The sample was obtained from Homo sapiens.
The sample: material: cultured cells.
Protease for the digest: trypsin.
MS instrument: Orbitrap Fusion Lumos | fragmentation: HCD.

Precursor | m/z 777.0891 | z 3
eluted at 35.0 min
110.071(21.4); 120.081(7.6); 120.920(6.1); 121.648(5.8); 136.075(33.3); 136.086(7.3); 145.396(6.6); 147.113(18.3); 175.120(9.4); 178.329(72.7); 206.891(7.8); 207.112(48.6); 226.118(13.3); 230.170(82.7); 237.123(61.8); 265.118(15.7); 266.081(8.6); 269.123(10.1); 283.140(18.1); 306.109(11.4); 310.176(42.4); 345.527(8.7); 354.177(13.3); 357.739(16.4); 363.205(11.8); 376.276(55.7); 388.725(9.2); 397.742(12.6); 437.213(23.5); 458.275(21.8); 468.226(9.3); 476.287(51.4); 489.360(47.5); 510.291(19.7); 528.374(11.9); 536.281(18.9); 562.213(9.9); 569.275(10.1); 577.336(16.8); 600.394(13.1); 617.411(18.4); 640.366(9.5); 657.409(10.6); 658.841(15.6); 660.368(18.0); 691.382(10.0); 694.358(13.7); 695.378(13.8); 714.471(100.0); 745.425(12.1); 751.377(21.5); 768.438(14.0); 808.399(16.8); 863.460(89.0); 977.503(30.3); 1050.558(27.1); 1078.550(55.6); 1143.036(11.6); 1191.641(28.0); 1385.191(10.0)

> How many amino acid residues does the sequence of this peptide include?
16 amino acid residues.

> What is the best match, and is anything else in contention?
TYEEGLK(+229.16)HEANNPQLK(+229.16)
Estimated confidence: almost certain, 99%
Lower-ranked matches: none

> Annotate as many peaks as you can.
* 376.276 = y1
* 489.360 = y2
* 714.471 = y4
* 357.739 = y4²⁺
* 265.118 = b2
* 1050.558 = b7
* 658.841 = b9²⁺
* 694.358 = b10²⁺
* 751.377 = b11²⁺
* 808.399 = b12²⁺
* 977.503 = b15²⁺
* 600.394 = y3-NH3
* 562.213 = b5-H2O
* 237.123 = a2
* 528.374 = int. GLK(+229.16)
* 657.409 = int. EGLK(+229.16)
* 110.071 = imm. H
* 136.075 = imm. Y
* 230.170 = tag ion